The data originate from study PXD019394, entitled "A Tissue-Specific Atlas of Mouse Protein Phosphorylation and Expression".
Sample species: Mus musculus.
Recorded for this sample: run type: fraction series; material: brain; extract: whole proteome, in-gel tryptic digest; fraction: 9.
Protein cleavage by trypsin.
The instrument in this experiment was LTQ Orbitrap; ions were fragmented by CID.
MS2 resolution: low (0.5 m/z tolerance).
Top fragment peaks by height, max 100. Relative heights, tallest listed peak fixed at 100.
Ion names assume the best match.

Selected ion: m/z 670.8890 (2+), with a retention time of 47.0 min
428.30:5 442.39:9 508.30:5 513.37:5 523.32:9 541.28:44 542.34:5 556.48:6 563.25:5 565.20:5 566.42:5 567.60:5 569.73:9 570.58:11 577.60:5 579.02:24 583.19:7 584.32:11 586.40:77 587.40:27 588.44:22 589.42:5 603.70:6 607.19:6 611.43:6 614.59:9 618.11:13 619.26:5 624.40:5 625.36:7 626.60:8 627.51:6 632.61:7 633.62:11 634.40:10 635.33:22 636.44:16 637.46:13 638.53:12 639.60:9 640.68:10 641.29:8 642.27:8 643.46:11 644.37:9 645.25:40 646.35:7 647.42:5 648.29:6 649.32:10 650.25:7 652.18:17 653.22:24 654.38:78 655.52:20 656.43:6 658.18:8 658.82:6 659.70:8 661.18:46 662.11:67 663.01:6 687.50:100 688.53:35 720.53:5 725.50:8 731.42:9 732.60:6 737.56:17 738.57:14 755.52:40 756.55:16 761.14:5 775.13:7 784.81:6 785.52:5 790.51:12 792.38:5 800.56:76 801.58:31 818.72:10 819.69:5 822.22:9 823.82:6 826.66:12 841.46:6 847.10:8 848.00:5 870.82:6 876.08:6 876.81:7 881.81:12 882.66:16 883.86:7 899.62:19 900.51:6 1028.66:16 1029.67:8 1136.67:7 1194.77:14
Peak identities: 586.40 [y5]; 687.50 [y6]; 800.56 [y7]; 899.62 [y8]; 1028.66 [y9]; 579.02 [y10²⁺]; 614.59 [y11²⁺]; 442.39 [b4]; 541.28 [b5]; 654.38 [b6]; 755.52 [b7]; 1194.77 [b11]; 523.32 [b5-H2O]; 737.56 [b7-H2O]; 513.37 [a5]; 662.11 [prec-H2O²⁺]; 542.34 [b5 M+1]; 587.40 [y5 M+1]; 655.52 [b6 M+1]; 688.53 [y6 M+1]; 756.55 [b7 M+1]; 801.58 [y7 M+1]; 900.51 [y8 M+1]; 1029.67 [y9 M+1]
Best match: LAQEVLTPTQIK
Confidence: highly likely, 90%
Runners-up: none in contention
PTMs: none; Calculated mass: 1339.7711 Da; Precursor mass error: -5.7 ppm; Bonds covered: 8 of 11; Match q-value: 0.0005; Protein: LanC-like protein 3 (Lancl3, Q8CD19); Species: Mus musculus; Precursor neutral mass: 1339.763 Da; Order not shown by the fragments: P8-I11